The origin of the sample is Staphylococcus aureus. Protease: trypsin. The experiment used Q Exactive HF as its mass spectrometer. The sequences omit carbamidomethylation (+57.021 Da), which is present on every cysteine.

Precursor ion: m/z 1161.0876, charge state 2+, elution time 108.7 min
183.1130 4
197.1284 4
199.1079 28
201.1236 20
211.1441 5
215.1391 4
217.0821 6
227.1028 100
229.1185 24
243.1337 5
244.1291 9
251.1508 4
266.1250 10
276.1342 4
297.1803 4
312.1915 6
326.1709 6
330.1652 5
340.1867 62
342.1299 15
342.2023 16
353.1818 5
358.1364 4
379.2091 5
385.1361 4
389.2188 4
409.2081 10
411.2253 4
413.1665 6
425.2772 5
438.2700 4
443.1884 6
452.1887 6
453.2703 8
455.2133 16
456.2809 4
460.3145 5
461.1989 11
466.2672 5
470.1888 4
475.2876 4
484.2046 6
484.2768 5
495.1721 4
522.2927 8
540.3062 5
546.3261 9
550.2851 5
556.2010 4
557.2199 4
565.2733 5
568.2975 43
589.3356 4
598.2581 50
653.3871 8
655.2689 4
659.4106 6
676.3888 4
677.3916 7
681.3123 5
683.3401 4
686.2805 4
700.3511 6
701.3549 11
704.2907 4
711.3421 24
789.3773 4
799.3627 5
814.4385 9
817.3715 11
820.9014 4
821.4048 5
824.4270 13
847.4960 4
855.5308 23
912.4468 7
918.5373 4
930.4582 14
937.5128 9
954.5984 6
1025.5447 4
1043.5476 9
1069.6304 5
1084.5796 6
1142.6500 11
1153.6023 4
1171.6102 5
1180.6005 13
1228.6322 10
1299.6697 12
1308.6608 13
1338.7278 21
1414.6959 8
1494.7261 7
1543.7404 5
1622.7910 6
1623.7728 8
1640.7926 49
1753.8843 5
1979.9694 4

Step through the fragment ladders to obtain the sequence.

The neutral mass of the precursor (m/z 1161.0876, 2+) is 2320.161 Da.

y ions, from the C-terminus, starting at water plus a proton (19.018):
y(n) 461.1989: +442.1811 = a gap that this step does not resolve
y(n) 598.2581: +137.0592 = H
y(n) 711.3421: +113.0840 = L/I
y(n) 824.4270: +113.0849 = L/I
y(n) 937.5128: +113.0858 = L/I
y(n) 1084.5796: +147.0668 = F
y(n) 1171.6102: +87.0306 = S
y(n) 1228.6322: +57.0220 = G
y(n) 1299.6697: +71.0375 = A
y(n) 1414.6959: +115.0262 = D
y(n) 1543.7404: +129.0445 = E
y(n) 1640.7926: +97.0522 = P
y(n) 1753.8843: +113.0917 = L/I
y(n) 1979.9694: +226.0851 = possibly E + P (order not shown)
Remainder from the last y ion to MH+: 341.20 = a gap that this step does not resolve

Series: b; read from: N-terminus; start: a proton (1.007):
b2 229.1185: +228.1112 = possibly D + L/I, or E + V, or M + P (order not shown)
b3 342.2023: +113.0838 = L/I
b5 568.2975: +226.0952 = possibly E + P (order not shown)

What the steps support is (228.1112 Da)L(226.0952 Da)LPEDAGSFLLLH(442.1811 Da); they leave the rest open. L stands for leucine or isoleucine, which have the same mass.

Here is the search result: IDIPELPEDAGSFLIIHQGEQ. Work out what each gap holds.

ID accounts for the 228.1112 gap (calc. 228.111).
PE accounts for the 226.0952 gap (calc. 226.095).
QGEQ accounts for the 442.1811 gap (calc. 442.181).
Peptide mass: 2320.159 Da (calculated).

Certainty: confident, 99%
Explained peaks: 201.1236 is a2 | 229.1185 is b2 | 326.1709 is internal DIP | 340.1867 is internal IPE | 342.1299 is internal PED | 342.2023 is b3 | 379.2091 is internal IHQ | 413.1665 is internal PEDA | 443.1884 is y4-H2O | 452.1887 is internal HQGE | 453.2703 is internal IPEL | 455.2133 is internal DIPE | 461.1989 is y4 | 470.1888 is internal PEDAG | 540.3062 is a5 | 550.2851 is b5-H2O | 557.2199 is internal PEDAGS | 568.2975 is b5 | 598.2581 is y5 | 681.3123 is internal PELPED | 711.3421 is y6 | 820.9014 is y15++ | 821.4048 is y15++ 13C | 824.4270 is y7 | 937.5128 is y8 | 1084.5796 is y9 | 1153.6023 is y10-H2O | 1171.6102 is y10 | 1228.6322 is y11 | 1299.6697 is y12 | 1414.6959 is y13 | 1543.7404 is y14 | 1622.7910 is y15-H2O | 1623.7728 is y15-NH3 | 1640.7926 is y15 | 1753.8843 is y16 | 1979.9694 is y18
Probably mixed in: DLLSEYDFPGDDVPVIAGSALK, charge 2, m/z 1161.08; its peaks: 475.2876 is y5 | 546.3261 is y6 | 659.4106 is y7 | 855.5308 is y9 | 954.5984 is y10 | 1069.6304 is y11 | 1338.7278 is y14